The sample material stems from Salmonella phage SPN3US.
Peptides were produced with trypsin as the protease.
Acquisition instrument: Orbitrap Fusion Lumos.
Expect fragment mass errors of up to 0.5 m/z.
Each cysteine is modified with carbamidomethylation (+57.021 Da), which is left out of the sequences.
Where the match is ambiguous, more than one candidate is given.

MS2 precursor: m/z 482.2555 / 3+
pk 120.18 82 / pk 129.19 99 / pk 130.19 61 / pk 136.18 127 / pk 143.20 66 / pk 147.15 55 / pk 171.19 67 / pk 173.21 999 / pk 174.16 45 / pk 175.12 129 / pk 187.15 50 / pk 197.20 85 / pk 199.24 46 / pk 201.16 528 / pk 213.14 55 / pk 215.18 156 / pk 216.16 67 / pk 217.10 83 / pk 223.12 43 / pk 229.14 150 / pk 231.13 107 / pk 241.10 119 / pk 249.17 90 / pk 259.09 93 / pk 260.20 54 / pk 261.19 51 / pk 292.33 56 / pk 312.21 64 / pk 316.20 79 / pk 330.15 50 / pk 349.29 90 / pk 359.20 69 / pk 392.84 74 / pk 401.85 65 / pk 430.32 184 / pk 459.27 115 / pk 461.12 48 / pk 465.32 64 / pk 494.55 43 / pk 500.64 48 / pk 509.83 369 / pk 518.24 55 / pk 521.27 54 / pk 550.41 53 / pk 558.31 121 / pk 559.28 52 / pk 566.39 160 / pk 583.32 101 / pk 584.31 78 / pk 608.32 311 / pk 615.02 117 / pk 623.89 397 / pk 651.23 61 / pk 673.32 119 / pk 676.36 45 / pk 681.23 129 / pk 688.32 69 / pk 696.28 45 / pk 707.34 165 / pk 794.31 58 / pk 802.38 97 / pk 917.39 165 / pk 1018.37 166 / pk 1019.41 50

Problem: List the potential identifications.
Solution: {"ELSQGAYLGHITR": "98%"}

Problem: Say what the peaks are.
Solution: y7 2+ or a4 at 430.32; y5-NH3 at 566.39; a2 at 215.18; y1 at 175.12; Y immonium at 136.18; y10 2+ at 558.31; y5 at 583.32; y2-NH3 at 259.09; b3-H2O at 312.21; y5 2+ at 292.33; b3 at 330.15; y6 at 696.28; y9 2+ at 494.55

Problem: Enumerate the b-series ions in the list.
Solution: b3.